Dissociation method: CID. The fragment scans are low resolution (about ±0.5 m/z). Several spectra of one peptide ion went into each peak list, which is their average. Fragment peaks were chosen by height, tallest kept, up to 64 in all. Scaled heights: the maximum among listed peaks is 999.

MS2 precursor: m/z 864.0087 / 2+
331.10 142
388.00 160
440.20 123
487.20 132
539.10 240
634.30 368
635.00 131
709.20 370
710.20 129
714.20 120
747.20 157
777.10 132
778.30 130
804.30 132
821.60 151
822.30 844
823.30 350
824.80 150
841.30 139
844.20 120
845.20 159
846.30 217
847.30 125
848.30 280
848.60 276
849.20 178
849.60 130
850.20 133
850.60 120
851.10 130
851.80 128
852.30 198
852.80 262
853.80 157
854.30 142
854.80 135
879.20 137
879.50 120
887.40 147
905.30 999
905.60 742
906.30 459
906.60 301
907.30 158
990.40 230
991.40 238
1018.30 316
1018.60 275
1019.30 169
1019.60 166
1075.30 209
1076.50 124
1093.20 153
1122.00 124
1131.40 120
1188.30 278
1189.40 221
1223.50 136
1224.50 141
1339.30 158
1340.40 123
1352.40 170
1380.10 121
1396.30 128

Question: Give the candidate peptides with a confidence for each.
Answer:
  PAAEAVGLLGTLFVGALK, very high, 99%

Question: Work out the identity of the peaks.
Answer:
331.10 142 y3
388.00 160 y4
440.20 123 b5
487.20 132 y5
539.10 240 b6
634.30 368 y6
635.00 131 n/a
709.20 370 b8
710.20 129 b8 M+1
714.20 120 n/a
747.20 157 y7
777.10 132 n/a
778.30 130 n/a
804.30 132 b9-H2O
821.60 151 n/a
822.30 844 b9
823.30 350 b9 M+1
824.80 150 n/a
841.30 139 n/a
844.20 120 n/a
845.20 159 n/a
846.30 217 n/a
847.30 125 n/a
848.30 280 y8
848.60 276 n/a
849.20 178 n/a
849.60 130 n/a
850.20 133 n/a
850.60 120 n/a
851.10 130 n/a
851.80 128 n/a
852.30 198 n/a
852.80 262 n/a
853.80 157 n/a
854.30 142 n/a
854.80 135 n/a
879.20 137 b10
879.50 120 n/a
887.40 147 y9-H2O
905.30 999 y9
905.60 742 n/a
906.30 459 n/a
906.60 301 n/a
907.30 158 n/a
990.40 230 n/a
991.40 238 n/a
1018.30 316 y10
1018.60 275 n/a
1019.30 169 n/a
1019.60 166 n/a
1075.30 209 b12-H2O
1076.50 124 b12-H2O M+1
1093.20 153 n/a
1122.00 124 n/a
1131.40 120 y11
1188.30 278 n/a
1189.40 221 n/a
1223.50 136 n/a
1224.50 141 n/a
1339.30 158 n/a
1340.40 123 n/a
1352.40 170 n/a
1380.10 121 n/a
1396.30 128 n/a

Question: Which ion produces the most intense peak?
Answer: Peak m/z 905.30 -> y9: the last 9 residues (GTLFVGALK), charge 1+.

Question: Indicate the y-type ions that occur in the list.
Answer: y3, y4, y5, y6, y7, y8, y9, y10 and y11.